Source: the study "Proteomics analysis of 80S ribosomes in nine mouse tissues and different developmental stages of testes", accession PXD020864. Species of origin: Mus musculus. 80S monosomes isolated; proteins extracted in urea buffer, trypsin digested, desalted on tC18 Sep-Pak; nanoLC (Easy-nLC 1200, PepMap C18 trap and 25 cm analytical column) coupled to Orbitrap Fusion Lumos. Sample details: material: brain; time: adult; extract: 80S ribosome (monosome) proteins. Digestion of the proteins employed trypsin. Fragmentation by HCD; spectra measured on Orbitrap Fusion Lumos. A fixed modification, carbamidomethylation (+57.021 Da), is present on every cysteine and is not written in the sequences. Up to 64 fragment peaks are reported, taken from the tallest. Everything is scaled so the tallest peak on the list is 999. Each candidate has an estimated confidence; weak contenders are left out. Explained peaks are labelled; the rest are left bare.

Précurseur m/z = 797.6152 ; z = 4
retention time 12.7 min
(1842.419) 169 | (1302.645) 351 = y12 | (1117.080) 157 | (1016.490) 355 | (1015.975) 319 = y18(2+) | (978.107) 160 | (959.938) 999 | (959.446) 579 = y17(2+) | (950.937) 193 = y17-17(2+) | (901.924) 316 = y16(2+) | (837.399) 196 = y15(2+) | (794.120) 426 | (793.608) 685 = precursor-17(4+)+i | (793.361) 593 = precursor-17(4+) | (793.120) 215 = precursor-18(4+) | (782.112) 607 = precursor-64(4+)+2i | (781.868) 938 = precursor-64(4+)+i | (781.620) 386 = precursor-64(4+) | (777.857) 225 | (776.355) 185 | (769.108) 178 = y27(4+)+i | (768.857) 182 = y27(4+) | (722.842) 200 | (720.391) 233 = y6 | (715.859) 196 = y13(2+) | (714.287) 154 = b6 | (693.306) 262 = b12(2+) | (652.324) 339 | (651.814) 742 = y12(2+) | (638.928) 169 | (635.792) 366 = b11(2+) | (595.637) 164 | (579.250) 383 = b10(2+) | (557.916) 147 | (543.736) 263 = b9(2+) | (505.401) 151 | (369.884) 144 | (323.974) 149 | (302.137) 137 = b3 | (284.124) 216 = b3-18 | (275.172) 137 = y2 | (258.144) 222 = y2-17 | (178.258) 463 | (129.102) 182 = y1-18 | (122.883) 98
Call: DSVM[+15.9949]HQKDEALDEENKPGGQQDKTSEQK (0.90)
PTMs: oxidation on M4; Calculated monoisotopic mass: 3186.4371 Da; Bond coverage: 12 of 27; Protein match: Microtubule-associated protein 1A (Map1a, Q9QYR6); Protein positions: 1369-1396; Taxon: Mus musculus